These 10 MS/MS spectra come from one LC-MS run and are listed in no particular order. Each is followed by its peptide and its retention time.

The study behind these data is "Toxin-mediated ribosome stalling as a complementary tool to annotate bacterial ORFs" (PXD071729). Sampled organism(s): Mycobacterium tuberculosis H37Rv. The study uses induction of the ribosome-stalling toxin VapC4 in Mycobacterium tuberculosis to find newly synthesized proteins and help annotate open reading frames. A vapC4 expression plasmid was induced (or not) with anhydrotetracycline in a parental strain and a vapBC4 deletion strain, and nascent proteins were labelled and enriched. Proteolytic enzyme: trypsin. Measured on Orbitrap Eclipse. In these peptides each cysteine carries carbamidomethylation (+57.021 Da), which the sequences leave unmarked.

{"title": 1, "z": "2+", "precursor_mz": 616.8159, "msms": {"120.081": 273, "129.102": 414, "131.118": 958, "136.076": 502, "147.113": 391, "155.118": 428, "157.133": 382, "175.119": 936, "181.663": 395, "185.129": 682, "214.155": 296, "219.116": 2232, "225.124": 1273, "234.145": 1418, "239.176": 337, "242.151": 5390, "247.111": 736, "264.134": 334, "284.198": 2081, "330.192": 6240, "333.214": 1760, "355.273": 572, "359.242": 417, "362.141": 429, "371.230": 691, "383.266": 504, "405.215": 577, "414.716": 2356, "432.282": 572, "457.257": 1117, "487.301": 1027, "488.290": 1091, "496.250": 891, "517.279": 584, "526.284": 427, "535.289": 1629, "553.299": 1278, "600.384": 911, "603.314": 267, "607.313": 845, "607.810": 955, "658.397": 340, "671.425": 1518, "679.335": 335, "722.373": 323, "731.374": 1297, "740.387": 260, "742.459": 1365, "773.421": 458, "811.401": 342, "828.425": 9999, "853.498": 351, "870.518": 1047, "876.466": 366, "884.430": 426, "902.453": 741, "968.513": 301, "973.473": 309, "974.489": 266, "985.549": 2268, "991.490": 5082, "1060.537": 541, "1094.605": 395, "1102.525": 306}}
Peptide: IQYPGADEALR
Est. probability: 99%
Fragment ions:
y1+	175.12
y3+	359.24
y4+	488.29
y5+	603.31
y7+	731.37
y8+	828.43
y8++	414.72
y9+	991.49
y9++	496.25
b2+	242.15
b3+	405.22
y8-NH3+	811.40
y9-H2O+	973.47
y10-NH3+	1102.53
b2-NH3+	225.12
a2+	214.16
precursor-H2O++	607.81
AL-CO internal	157.13
AL internal	185.13
imm(Y)	136.08
Another precursor seems to contribute: M[Oxidation]VDQAALGAAIR (2+, m/z 616.33): b2+ 247.11, b3+ 362.14, y5+ 487.30, y6+ 600.38, y7+ 671.43, y8+ 742.46, y9+ 870.52, y10+ 985.55
Retention time: 61.3 min

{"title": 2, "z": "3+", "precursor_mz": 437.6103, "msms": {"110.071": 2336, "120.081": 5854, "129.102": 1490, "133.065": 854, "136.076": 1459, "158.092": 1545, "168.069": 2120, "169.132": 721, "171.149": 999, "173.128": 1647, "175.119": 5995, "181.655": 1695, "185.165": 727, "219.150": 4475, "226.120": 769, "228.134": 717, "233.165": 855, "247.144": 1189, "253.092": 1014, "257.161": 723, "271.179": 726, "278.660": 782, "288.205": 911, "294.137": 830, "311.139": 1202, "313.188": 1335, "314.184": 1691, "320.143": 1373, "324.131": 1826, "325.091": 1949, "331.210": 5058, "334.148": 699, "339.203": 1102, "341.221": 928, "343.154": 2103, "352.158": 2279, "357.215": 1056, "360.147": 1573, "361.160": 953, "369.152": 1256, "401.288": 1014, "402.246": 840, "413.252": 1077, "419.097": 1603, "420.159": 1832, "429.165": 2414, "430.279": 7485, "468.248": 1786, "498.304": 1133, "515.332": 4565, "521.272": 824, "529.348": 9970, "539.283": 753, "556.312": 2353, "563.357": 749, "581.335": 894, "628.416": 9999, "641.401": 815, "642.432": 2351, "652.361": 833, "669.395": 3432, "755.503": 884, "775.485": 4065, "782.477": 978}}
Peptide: DKLAQLLVVGVR
Est. probability: 99%
Fragment ions:
y1+	175.12
y3+	331.21
y4+	430.28
y5+	529.35
y6+	642.43
b3+	357.22
b5+	556.31
b5++	278.66
b6+	669.40
b7+	782.48
y1-NH3+	158.09
y2-NH3+	257.16
y3-NH3+	314.18
y4-NH3+	413.25
b2-H2O+	226.12
b3-H2O+	339.20
b5-NH3+	539.28
b6-NH3+	652.36
a6+	641.40
LAQ internal	313.19
Retention time: 105.3 min

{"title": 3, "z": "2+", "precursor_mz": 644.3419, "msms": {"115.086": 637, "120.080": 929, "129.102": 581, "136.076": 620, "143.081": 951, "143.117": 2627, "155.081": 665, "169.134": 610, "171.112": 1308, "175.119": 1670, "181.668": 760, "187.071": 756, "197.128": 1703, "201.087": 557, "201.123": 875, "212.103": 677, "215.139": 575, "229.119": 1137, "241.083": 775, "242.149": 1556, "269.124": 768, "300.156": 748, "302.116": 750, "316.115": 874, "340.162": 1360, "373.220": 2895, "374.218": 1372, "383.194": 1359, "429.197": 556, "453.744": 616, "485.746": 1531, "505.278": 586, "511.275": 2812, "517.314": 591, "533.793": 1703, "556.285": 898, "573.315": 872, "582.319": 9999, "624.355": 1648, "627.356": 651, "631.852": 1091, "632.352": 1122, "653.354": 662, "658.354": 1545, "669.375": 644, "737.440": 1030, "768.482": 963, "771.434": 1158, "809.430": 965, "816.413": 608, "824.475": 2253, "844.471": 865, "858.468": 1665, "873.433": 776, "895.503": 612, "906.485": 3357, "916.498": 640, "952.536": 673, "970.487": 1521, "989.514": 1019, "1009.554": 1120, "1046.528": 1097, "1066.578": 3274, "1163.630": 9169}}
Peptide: GLAGMSLGLDPTR
Est. probability: 99%
Fragment ions:
y1+	175.12
y3+	373.22
y6+	658.35
y7+	771.43
y8+	858.47
y9+	989.51
y10+	1046.53
b2+	171.11
b3+	242.15
a2+	143.12
Retention time: 92.1 min

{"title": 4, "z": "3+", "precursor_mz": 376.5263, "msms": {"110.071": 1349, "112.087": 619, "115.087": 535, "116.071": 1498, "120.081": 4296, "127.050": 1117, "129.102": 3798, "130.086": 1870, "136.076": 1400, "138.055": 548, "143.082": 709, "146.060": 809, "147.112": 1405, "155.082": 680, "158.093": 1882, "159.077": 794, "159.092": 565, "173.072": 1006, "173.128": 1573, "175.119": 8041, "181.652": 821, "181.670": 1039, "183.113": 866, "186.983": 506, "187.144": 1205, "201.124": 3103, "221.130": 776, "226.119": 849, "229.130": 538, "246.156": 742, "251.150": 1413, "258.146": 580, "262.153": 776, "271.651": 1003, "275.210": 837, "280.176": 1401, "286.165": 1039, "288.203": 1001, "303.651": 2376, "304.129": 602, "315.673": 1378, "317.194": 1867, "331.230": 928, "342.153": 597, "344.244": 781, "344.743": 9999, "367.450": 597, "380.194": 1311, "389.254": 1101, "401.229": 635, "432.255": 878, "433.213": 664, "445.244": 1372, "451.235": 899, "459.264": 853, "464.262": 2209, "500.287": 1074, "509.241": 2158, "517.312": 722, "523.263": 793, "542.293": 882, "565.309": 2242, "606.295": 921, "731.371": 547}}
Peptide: LHEACQTLR
Est. probability: 99%
Fragment ions:
y1+	175.12
y2+	288.20
y3+	389.25
y4+	517.31
b2+	251.15
b3+	380.19
b4+	451.24
b4++	226.12
y1-NH3+	158.09
y4-NH3+	500.29
b4-H2O+	433.21
imm(H)	110.07
imm(R-NH3)	112.09
Retention time: 29.0 min

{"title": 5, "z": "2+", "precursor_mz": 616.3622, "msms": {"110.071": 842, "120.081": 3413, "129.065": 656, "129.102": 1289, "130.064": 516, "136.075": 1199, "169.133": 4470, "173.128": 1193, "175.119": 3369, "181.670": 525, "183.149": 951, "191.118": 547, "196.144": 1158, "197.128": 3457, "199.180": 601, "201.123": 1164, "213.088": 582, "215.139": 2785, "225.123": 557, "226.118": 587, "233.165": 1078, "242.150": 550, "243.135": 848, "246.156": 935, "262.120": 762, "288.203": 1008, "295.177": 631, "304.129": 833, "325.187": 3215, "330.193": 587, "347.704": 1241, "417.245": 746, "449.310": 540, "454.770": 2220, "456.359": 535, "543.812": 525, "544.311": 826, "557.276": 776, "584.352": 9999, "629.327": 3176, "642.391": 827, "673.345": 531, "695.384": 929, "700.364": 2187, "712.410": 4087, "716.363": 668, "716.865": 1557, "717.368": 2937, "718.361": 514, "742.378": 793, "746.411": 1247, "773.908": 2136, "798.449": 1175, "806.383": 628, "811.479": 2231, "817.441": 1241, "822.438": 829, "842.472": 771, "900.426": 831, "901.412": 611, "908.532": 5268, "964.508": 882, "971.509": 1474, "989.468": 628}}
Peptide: [Gln->pyro-Glu]-QIVPVQPQLAR
Est. probability: 99%
Fragment ions:
y1+	175.12
y2+	246.16
y5+	584.35
y6+	712.41
y7+	811.48
y8+	908.53
y8++	454.77
b2+	225.12
y6-NH3+	695.38
a2+	197.13
PVQ internal	325.19
Retention time: 86.1 min

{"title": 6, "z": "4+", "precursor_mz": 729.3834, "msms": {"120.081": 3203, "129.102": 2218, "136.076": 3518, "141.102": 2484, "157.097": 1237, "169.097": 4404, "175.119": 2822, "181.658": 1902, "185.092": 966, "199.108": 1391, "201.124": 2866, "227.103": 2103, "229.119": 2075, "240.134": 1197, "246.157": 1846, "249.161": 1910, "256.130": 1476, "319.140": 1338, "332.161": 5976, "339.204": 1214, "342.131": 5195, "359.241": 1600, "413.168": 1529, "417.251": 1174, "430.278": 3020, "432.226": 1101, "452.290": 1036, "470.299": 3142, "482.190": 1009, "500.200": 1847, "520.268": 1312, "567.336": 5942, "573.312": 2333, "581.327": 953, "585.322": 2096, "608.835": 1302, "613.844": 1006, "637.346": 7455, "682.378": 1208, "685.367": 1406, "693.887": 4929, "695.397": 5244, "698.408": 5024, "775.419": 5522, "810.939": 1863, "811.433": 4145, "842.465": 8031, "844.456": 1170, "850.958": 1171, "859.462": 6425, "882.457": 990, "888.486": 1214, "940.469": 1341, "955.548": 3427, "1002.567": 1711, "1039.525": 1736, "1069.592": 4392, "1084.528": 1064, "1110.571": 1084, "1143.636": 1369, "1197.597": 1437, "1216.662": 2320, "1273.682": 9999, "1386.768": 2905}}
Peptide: VEKLDLPEDASPAYLGFNLFQHAIAR
Est. probability: 99%
Fragment ions:
y1+	175.12
y2+	246.16
y3+	359.24
y4+	430.28
y5+	567.34
y6+	695.40
y7+	842.47
y8+	955.55
y9+	1069.59
y10+	1216.66
y10++	608.84
y11+	1273.68
y11++	637.35
y12+	1386.77
y12++	693.89
y13++	775.42
y14++	810.94
y15++	859.46
y15+++	573.31
b2+	229.12
b4+	470.30
b5+	585.32
b6+	698.41
b9+	1039.53
b9++	520.27
b10+	1110.57
b11+	1197.60
y12-NH3++	685.37
y15-NH3++	850.96
b3-H2O+	339.20
b4-H2O+	452.29
a2+	201.12
PA-CO internal	141.10
SP-CO internal	157.10
PA internal	169.10
SP internal	185.09
PE-CO internal	199.11
PE internal	227.10
ASP internal	256.13
GFN internal	319.14
PAY internal	332.16
PED internal	342.13
PEDA internal	413.17
LGFN internal	432.23
PEDAS internal	500.20
imm(F)	120.08
imm(Y)	136.08
Retention time: 116.4 min

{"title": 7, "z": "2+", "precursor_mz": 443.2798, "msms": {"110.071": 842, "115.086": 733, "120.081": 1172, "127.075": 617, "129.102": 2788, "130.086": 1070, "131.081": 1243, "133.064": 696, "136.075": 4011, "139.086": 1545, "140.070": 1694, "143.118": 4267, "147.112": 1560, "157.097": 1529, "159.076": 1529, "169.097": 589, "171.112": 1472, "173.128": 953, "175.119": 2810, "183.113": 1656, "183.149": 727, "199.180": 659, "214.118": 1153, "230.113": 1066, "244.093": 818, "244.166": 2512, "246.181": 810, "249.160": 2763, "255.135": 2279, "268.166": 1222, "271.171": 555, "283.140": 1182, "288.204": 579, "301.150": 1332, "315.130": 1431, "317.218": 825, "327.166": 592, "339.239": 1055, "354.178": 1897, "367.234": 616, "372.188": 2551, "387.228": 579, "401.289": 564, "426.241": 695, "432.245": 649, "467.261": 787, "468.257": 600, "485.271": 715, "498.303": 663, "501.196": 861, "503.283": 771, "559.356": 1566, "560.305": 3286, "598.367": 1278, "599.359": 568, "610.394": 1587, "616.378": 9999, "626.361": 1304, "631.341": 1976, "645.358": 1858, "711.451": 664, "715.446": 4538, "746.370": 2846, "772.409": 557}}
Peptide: GLVGSALLR
Est. probability: 99%
Fragment ions:
y1+	175.12
y2+	288.20
y3+	401.29
y5+	559.36
y6+	616.38
y7+	715.45
b2+	171.11
b6+	485.27
y6-NH3+	599.36
b6-H2O+	467.26
a2+	143.12
Another precursor seems to contribute: SAAAALVDAGADAVK (3+, m/z 443.91): y1+ 147.11, b2+ 159.08, b3+ 230.11, y2+ 246.18, b4+ 301.15, y3+ 317.22, b5+ 372.19, y4+ 432.25, y5+ 503.28, y6+ 560.31, y7+ 631.34, y8+ 746.37
Retention time: 76.1 min

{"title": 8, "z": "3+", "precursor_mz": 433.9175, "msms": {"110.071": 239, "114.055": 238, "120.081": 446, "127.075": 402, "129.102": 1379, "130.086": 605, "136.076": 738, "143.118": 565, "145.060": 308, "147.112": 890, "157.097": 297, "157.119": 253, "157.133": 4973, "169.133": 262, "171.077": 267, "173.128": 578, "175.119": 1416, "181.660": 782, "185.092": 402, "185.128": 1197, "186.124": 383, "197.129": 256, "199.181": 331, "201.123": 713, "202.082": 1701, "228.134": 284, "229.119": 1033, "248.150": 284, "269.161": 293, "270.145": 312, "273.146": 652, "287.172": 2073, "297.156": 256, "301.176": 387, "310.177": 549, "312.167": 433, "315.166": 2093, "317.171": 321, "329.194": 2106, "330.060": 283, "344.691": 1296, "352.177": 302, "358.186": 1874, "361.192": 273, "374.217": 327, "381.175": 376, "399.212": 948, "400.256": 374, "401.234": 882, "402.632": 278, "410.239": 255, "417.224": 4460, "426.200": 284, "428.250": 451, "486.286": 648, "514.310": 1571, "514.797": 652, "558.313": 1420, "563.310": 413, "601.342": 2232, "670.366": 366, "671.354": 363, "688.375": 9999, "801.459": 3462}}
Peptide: ALSGGLISSGKPGR
Est. probability: 99%
Fragment ions:
y1+	175.12
y3+	329.19
y5+	514.31
y6+	601.34
y6++	301.18
y7+	688.38
y7++	344.69
y8+	801.46
y8++	401.23
y11++	514.80
y12++	558.31
y13+++	410.24
b2+	185.13
y3-NH3+	312.17
y7-H2O+	670.37
y7-NH3+	671.35
a2+	157.13
SG internal	145.06
LS-CO internal	173.13
GK internal	186.12
LS internal	201.12
SGG internal	202.08
GGL internal	228.13
LSGG internal	315.17
Retention time: 48.3 min

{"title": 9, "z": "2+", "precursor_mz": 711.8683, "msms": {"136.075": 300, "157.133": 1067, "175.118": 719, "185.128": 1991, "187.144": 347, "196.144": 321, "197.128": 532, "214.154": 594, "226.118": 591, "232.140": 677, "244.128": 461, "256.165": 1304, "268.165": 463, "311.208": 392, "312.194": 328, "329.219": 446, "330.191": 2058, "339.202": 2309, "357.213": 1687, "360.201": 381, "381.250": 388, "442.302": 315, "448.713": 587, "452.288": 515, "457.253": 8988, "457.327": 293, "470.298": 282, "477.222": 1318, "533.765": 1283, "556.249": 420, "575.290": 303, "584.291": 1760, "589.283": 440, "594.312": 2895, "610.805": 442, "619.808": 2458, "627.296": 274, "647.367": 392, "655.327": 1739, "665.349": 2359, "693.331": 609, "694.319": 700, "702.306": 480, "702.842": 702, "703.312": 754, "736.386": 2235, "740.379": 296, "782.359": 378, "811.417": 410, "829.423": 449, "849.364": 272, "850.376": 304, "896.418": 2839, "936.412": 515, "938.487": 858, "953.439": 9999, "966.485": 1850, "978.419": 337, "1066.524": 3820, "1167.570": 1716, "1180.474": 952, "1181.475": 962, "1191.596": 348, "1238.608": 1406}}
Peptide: IAATLGCAAHPQGR
Est. probability: 99%
Fragment ions:
y1+	175.12
y2+	232.14
y3+	360.20
y4+	457.25
y5+	594.31
y6+	665.35
y7+	736.39
y8+	896.42
y8++	448.71
y9+	953.44
y9++	477.22
y10+	1066.52
y10++	533.77
y11+	1167.57
y11++	584.29
y12+	1238.61
y12++	619.81
y13++	655.33
b2+	185.13
b3+	256.17
b4+	357.21
b5+	470.30
b9+	829.42
b10+	966.49
b12+	1191.60
y9-NH3+	936.41
y12-H2O++	610.81
b4-H2O+	339.20
b5-H2O+	452.29
b8-H2O+	740.38
b9-H2O+	811.42
a2+	157.13
a4+	329.22
a5+	442.30
a10+	938.49
PQ internal	226.12
AAT internal	244.13
Retention time: 41.7 min

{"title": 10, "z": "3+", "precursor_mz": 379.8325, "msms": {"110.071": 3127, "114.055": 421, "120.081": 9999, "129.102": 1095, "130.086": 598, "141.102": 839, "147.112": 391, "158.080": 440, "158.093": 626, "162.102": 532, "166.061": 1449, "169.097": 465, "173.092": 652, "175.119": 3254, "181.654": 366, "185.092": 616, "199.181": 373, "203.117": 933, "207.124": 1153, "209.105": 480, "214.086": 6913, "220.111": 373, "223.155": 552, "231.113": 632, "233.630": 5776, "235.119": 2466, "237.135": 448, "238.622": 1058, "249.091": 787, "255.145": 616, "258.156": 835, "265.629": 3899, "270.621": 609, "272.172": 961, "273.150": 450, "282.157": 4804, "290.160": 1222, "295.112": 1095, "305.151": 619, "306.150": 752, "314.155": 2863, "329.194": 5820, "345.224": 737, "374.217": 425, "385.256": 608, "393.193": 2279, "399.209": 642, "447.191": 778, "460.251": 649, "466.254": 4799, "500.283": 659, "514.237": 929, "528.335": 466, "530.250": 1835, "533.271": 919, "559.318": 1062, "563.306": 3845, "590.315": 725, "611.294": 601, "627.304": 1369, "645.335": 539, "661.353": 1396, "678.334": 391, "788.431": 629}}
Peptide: FM[Oxidation]TDPHAM[Oxidation]R
Est. probability: 99%
Fragment ions:
y1+	175.12
y3+	393.19
y4+	530.25
y4++	265.63
y5+	627.30
y5++	314.16
b2+	295.11
y1-NH3+	158.09
y2-CH4SO+	258.16
y3-CH4SO+	329.19
y4-CH4SO+	466.25
y4-CH4SO++	233.63
y5-CH4SO+	563.31
y5-CH4SO++	282.16
y6-CH4SO+	678.33
b2-CH4SO+	231.11
b4-CH4SO+	447.19
imm(H)	110.07
imm(F)	120.08
Retention time: 26.6 min